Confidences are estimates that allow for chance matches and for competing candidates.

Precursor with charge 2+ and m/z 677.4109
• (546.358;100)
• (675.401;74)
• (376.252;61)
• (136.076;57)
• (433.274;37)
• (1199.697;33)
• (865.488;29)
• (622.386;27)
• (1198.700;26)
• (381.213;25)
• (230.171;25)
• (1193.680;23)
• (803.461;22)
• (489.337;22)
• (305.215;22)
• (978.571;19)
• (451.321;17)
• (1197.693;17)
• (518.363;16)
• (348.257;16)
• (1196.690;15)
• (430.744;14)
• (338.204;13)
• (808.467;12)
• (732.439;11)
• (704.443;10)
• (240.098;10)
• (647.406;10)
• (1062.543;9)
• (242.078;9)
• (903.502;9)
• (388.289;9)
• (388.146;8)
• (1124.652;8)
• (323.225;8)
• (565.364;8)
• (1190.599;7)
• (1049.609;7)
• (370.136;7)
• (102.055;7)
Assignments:
m/z 451.321: y1
m/z 565.364: y2
m/z 622.386: y3
m/z 808.467: y4
m/z 865.488: y5
m/z 978.571: y6
m/z 376.252: b1
m/z 489.337: b2
m/z 546.358: b3
m/z 732.439: b4
m/z 903.502: b6
m/z 348.257: a1
m/z 518.363: a3
m/z 704.443: a4
m/z 305.215: whole tag
Potential peptides:
  [TMTpro]-AIGWGNK[TMTpro]	high, 99%
Matched intensity: 44%
Backbone bonds with an ion: 6 of 6
From protein: Metaxin-2 (Mtx2, O88441)
Species: Mus musculus
Measured neutral mass: 1352.807 Da
Residues the ladder does not order: none

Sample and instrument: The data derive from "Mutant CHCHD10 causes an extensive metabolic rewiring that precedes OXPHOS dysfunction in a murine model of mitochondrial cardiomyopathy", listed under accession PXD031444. The specimen is from Mus musculus. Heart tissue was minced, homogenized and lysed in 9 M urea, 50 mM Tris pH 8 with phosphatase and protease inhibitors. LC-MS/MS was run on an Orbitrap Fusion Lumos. Conditions of this sample: material: heart. Protease: trypsin. The measurements used Orbitrap Fusion Lumos as the mass spectrometer and HCD for fragmentation.